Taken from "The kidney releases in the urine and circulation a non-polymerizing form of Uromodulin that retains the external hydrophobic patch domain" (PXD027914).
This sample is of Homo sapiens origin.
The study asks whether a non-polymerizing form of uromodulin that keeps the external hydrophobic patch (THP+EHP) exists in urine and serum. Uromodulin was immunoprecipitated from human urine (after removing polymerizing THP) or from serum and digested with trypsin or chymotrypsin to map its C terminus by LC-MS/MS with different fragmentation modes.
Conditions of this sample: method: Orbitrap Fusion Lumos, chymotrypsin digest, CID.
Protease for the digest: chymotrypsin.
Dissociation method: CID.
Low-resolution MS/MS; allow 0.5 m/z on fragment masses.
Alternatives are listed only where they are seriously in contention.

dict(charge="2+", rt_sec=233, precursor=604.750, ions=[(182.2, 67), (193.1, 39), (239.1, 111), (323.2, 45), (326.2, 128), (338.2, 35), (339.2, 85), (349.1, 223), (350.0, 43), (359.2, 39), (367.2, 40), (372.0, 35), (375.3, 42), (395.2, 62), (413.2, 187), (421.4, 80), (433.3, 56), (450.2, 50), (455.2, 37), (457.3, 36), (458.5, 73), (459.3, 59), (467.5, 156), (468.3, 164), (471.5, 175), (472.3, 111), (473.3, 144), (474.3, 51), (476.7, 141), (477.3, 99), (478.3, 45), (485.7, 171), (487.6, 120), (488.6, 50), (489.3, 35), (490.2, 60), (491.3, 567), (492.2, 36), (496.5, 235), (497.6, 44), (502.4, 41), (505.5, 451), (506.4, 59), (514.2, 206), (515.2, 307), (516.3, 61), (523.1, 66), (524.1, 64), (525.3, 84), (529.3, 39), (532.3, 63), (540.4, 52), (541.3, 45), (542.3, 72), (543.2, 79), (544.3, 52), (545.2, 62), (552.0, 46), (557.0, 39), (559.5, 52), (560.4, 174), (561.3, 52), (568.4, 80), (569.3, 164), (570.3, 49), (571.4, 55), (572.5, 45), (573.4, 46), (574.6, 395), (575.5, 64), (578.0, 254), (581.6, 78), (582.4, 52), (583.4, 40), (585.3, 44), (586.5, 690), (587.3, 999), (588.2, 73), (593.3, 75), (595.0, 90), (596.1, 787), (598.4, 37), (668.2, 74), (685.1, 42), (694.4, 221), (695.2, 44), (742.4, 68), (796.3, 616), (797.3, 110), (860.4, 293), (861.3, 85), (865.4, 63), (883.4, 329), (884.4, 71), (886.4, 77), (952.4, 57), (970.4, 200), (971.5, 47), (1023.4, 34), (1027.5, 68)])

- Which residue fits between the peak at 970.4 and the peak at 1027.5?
  Observed 57.1, residue mass 57.0, matched to glycine (G).

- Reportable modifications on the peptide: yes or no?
  No.

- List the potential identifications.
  {"GQHGSGSGQSSGY": 0.99}

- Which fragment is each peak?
  182.2	y1+
239.1	y2+
323.2	b3+
326.2	y3+
395.2	y4-H2O+
413.2	y4+
450.2	b5-NH3+
514.2	b12++
541.3	y5+
593.3	b7-H2O+
596.1	precursor-H2O++
742.4	y8+
796.3	b9+
797.3	b9+ 13C
865.4	b10-H2O+
883.4	b10+
884.4	b10+ 13C
886.4	y10+
952.4	b11-H2O+
970.4	b11+
971.5	b11+ 13C
1023.4	y11+
1027.5	b12+

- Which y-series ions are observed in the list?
  y1, y2, y3, y4, y5, y8, y10 and y11.